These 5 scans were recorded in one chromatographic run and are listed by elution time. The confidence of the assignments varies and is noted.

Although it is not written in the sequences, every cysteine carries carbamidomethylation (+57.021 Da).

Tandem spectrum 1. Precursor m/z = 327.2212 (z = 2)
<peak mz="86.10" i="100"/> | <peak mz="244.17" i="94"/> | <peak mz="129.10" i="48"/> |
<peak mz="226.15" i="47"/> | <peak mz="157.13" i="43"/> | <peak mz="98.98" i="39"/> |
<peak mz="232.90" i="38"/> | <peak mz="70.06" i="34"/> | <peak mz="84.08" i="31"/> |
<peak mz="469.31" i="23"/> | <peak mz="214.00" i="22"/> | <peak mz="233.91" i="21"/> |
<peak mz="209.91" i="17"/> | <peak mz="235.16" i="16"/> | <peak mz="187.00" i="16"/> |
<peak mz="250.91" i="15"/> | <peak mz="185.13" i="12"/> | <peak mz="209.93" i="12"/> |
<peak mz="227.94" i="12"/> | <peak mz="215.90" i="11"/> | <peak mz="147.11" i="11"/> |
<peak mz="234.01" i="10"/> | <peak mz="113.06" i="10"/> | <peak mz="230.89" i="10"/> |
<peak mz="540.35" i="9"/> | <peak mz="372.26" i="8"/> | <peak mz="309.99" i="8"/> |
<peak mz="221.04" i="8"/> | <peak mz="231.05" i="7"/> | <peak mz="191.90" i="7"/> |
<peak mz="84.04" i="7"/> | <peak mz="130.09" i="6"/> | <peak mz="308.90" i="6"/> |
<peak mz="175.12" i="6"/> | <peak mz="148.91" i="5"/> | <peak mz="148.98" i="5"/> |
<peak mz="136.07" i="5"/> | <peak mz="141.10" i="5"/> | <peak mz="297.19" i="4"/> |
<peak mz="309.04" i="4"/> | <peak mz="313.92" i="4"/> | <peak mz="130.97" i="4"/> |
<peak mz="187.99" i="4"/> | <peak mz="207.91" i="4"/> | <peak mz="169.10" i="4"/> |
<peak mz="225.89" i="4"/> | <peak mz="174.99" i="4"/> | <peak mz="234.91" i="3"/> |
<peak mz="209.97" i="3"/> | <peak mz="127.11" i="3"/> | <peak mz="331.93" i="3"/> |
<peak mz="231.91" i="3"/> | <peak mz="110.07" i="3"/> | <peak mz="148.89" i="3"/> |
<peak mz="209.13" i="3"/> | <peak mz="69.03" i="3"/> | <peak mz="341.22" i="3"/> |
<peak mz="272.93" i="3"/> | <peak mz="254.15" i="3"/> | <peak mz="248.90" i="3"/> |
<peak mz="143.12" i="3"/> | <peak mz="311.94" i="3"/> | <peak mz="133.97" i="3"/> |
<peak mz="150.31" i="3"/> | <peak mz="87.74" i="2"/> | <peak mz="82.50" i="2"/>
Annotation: no ion series assigned
Suggested sequence: unassigned

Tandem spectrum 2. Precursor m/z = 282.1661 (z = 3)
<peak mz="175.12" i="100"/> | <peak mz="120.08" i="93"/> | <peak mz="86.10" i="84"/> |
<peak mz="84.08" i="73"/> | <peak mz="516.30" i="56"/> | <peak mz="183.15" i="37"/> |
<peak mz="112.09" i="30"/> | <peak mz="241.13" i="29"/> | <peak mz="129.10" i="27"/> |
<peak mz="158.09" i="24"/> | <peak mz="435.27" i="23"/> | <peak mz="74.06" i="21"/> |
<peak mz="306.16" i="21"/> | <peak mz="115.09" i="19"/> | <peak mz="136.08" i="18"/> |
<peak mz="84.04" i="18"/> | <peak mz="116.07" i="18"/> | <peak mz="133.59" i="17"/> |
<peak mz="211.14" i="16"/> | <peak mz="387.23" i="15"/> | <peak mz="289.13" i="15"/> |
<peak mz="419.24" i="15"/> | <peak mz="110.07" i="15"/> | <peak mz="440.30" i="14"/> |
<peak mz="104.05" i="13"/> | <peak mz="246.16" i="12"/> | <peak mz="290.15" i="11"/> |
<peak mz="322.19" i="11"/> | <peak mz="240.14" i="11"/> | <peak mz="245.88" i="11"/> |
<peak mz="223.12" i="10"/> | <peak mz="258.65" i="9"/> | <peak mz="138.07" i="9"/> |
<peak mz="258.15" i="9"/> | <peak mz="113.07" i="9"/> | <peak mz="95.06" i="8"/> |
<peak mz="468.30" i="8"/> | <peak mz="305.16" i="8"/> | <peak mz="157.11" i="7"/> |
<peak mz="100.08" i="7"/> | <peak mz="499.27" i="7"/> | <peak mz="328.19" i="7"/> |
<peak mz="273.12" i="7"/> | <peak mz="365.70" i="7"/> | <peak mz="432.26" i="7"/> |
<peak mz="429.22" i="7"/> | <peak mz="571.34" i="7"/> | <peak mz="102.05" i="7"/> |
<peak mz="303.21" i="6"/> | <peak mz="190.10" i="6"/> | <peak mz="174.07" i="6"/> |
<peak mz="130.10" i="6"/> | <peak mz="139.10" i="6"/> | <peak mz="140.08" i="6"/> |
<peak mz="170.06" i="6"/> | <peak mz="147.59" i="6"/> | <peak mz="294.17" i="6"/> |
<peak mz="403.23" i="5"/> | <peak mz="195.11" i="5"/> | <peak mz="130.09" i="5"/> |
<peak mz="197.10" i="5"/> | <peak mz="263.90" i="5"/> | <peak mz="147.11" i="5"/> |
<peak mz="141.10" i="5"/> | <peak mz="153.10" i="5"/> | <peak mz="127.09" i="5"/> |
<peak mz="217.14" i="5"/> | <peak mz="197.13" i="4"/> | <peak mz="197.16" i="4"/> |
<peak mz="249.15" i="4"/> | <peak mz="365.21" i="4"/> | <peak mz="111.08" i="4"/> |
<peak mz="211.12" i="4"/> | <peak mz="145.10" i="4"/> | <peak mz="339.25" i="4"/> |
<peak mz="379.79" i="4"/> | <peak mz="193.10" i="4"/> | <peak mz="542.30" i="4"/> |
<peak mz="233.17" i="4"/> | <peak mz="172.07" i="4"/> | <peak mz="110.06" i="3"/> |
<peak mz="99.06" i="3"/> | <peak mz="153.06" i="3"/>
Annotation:
m/z 175.12: y1
m/z 306.16: y2
m/z 419.24: y3
m/z 516.30: y4
m/z 258.65: y4^2
m/z 387.23: y6^2
m/z 157.11: y1-18
m/z 158.09: y1-17
m/z 289.13: y2-17
m/z 499.27: y4-17
m/z 328.19: y5-17^2
m/z 145.10: a2
m/z 468.30: internal TRPI
m/z 74.06: imm(T)
m/z 86.10: imm(L/I)
m/z 104.05: imm(M)
m/z 112.09: imm(R-17)
Suggested sequence: ATRPIMR [probable]

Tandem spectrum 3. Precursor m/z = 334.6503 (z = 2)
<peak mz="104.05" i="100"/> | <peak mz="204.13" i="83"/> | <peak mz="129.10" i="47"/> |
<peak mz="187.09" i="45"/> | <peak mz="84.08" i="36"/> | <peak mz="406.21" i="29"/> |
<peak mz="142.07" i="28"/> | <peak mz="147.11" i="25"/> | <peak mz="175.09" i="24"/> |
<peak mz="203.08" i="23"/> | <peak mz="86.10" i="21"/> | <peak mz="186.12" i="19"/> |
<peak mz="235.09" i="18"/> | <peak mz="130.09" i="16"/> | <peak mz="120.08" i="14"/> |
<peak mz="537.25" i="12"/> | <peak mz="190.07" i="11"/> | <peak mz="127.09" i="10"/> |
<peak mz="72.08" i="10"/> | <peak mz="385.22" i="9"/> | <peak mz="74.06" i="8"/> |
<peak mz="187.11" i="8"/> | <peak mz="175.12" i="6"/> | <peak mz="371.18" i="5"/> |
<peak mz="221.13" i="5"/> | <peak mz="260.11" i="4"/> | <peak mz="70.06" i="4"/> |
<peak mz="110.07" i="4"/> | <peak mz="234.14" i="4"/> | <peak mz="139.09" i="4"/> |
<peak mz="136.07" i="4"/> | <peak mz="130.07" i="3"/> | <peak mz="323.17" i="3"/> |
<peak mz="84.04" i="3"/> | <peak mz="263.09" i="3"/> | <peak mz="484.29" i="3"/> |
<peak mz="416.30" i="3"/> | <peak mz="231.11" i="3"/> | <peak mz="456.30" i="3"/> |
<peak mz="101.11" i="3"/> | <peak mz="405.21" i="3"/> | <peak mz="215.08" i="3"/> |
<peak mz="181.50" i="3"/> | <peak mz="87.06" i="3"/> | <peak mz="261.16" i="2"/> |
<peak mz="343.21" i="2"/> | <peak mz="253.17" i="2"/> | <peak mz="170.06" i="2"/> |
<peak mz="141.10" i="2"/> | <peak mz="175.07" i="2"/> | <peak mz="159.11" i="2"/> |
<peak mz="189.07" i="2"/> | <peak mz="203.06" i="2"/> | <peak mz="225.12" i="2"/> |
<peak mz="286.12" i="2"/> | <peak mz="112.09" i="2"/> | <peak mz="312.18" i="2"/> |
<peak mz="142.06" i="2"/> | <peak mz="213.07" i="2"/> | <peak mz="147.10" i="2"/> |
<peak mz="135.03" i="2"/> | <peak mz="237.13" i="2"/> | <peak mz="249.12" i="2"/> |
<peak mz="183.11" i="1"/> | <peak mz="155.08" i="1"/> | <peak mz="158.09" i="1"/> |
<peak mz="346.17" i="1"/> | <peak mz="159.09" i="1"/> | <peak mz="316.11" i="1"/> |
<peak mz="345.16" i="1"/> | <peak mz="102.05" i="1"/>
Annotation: no ion series assigned
Suggested sequence: no reliable match

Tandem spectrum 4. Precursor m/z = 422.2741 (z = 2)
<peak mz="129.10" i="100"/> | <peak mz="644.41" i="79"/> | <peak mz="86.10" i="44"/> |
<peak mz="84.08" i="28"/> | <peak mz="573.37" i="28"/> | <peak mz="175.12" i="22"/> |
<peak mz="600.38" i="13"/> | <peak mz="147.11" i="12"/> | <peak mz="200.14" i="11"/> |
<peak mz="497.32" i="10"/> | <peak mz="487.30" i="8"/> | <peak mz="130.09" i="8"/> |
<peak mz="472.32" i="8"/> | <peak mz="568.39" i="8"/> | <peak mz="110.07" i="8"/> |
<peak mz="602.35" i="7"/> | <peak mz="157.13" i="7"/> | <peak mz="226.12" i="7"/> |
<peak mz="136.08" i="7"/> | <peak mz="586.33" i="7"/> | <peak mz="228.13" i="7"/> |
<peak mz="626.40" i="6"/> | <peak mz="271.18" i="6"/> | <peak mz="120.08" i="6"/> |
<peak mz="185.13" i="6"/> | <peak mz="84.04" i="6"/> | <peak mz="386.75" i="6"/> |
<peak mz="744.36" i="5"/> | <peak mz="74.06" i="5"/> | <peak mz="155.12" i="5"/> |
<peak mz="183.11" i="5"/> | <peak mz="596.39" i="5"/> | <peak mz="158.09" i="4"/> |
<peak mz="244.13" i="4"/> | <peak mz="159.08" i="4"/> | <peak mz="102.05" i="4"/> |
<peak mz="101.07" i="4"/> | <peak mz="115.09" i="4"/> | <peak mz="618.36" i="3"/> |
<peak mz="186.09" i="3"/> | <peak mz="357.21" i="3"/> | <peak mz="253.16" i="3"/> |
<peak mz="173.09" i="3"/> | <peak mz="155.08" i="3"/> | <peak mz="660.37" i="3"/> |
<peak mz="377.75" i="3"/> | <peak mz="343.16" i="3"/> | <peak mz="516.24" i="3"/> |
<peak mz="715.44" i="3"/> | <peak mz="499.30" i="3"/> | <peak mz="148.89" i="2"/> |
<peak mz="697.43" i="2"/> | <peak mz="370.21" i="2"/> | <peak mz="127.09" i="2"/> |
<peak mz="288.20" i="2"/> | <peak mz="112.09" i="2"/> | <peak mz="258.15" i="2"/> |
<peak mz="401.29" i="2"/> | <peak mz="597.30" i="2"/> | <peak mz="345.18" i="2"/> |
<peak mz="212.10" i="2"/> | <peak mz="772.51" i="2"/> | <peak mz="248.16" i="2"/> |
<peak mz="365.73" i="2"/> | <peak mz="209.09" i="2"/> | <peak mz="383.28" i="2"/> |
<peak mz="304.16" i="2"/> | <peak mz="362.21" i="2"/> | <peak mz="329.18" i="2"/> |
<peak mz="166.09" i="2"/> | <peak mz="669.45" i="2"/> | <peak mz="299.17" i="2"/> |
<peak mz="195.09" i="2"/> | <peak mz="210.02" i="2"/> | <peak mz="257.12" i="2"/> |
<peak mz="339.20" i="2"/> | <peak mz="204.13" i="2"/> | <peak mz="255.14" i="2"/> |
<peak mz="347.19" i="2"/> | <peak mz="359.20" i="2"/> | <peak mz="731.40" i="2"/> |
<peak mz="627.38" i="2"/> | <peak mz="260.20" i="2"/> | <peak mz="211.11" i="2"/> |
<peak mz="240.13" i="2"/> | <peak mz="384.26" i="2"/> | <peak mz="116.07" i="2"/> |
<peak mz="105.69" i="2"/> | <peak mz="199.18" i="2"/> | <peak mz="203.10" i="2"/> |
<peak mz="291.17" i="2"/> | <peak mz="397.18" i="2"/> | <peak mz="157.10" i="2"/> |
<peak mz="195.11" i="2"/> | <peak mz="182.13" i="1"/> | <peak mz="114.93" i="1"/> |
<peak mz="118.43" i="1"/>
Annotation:
m/z 175.12: y1
m/z 573.37: y5
m/z 644.41: y6
m/z 200.14: b2
m/z 271.18: b3
m/z 384.26: b4
m/z 158.09: y1-17
m/z 626.40: y6-18
m/z 697.43: y7-18
m/z 182.13: b2-18
m/z 183.11: b2-17
m/z 253.16: b3-18
m/z 74.06: imm(T)
m/z 84.08: imm(K-17)
m/z 86.10: imm(L/I)
m/z 112.09: imm(R-17)
Suggested sequence: KAALALTR [probable]; alternatively AKATALLR [unlikely]
The fragments do not clearly separate these candidates.

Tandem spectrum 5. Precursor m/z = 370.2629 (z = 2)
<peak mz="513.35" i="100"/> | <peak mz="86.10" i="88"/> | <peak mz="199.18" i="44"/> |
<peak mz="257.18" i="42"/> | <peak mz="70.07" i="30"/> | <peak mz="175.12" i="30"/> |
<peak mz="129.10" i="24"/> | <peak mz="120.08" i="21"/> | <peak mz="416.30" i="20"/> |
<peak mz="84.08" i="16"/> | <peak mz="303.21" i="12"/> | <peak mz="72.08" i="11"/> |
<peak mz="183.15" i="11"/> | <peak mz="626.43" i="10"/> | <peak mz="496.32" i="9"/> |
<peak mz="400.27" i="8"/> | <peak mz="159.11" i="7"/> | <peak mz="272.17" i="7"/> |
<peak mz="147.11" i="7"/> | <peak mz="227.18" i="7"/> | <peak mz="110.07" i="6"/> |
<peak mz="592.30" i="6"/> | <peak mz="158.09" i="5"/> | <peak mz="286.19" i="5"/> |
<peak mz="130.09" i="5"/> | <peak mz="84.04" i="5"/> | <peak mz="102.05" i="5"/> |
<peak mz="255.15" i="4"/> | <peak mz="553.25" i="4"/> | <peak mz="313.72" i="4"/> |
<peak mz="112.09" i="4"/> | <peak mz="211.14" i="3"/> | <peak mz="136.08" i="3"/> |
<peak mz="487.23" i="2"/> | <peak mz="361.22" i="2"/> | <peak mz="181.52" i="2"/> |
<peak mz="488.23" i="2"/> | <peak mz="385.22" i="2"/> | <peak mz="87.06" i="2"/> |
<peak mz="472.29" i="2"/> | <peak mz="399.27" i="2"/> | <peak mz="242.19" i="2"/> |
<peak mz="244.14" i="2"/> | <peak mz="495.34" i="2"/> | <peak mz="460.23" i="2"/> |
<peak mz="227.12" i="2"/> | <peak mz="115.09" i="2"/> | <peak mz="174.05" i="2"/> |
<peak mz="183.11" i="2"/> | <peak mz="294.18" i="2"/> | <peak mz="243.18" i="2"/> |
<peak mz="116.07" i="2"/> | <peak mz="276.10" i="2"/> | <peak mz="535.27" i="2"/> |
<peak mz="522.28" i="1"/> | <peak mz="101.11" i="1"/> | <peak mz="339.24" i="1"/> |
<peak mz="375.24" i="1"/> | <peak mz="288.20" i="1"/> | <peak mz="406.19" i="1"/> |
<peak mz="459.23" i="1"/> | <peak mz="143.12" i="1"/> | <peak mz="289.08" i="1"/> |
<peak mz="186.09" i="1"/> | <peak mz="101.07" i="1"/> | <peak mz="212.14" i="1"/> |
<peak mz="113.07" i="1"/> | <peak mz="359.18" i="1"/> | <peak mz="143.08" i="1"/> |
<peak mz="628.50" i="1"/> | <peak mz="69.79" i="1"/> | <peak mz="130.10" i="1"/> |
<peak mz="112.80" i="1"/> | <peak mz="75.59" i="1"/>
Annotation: no ion series assigned
Suggested sequence: unidentified

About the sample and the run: Species: Toxoplasma gondii ME49. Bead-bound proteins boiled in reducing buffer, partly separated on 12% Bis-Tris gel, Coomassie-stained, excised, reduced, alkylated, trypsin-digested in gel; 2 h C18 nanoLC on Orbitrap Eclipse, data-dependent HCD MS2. Experimental condition: strain: ME49; extract: in-gel tryptic digest. Cleavage enzyme: trypsin. Acquisition was done on Orbitrap Eclipse.